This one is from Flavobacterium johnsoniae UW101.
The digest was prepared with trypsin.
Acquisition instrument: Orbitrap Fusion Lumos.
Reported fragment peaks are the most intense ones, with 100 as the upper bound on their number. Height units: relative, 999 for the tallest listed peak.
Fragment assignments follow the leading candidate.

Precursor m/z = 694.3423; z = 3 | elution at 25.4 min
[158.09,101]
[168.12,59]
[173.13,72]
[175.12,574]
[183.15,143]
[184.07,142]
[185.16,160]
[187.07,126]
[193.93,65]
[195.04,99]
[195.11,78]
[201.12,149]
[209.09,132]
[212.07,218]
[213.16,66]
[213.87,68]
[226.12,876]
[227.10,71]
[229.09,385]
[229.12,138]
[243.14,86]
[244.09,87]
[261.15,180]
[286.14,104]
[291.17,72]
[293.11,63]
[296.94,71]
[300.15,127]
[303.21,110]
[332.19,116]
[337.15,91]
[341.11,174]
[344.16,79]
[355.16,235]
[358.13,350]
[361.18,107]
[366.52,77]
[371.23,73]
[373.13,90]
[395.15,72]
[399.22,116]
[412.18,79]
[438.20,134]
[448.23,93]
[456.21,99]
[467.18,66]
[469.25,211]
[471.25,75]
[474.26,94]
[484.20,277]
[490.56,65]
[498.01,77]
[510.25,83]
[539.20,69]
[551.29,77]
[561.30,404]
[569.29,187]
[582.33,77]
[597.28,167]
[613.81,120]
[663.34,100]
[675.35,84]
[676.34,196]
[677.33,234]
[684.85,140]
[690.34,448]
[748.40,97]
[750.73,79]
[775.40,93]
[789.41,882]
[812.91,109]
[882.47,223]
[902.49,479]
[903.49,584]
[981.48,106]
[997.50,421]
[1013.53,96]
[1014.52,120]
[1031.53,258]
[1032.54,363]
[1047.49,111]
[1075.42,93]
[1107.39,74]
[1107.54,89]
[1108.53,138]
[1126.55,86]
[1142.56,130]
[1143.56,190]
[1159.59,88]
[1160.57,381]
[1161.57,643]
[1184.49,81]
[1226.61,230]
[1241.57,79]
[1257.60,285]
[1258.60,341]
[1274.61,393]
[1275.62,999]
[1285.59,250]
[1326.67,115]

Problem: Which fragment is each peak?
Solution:
  261.15 y2
  332.19 y3
  469.25 y4
  582.33 y5
  882.47 y8
  997.50 y9
  1226.61 y11
  613.81 y11++
  663.34 y12++
  748.40 y14++
  812.91 y15++
  229.09 b2
  358.13 b3
  243.14 y2-H2O
  1108.53 y10-NH3
  212.07 b2-NH3
  341.11 b3-NH3

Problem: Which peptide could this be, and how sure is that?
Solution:
  NNEVEGIVTQN(deam)GDKIHANK | 98%

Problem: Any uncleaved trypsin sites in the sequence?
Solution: Yes, 1; the enzyme did not cut after K14.

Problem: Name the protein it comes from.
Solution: FAD dependent oxidoreductase (Fjoh_0279, A5FNA2), residues 225 to 243.